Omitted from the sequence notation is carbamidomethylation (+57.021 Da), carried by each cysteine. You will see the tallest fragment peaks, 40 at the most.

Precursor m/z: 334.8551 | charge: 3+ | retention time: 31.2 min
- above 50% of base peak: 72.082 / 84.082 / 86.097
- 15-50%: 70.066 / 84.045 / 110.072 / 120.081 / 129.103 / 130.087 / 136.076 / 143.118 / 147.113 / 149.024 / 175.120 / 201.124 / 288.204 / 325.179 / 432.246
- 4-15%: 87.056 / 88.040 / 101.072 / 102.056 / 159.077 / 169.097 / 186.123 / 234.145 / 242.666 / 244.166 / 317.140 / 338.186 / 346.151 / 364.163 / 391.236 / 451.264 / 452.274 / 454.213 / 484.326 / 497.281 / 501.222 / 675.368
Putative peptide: VDLDKPTSK - highly likely
Modifications: none; Molecular formula: C43H75N11O16; Calculated mass: 1001.5393 Da; Intensity explained: 47%; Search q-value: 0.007; Stretches of unproven order: V1-L3, D4-K5, P6-T7
Marked peaks: y1 = 147.113, y2 = 234.145, y4 = 432.246, y6 = 675.368, y6++ = 338.186, y1-H2O = 129.103, y1-NH3 = 130.087, immonium P = 70.066, immonium V = 72.082, immonium K-NH3 = 84.082, immonium L/I = 86.097, immonium D = 88.040

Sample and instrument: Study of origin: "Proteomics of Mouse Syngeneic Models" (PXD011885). The analysed material came from Mus musculus. Sample details: strain: F9; tumor type: teratocarcinoma; extract: membrane-enriched fraction. Proteins were proteolysed with trypsin. Setup: Q Exactive, HCD.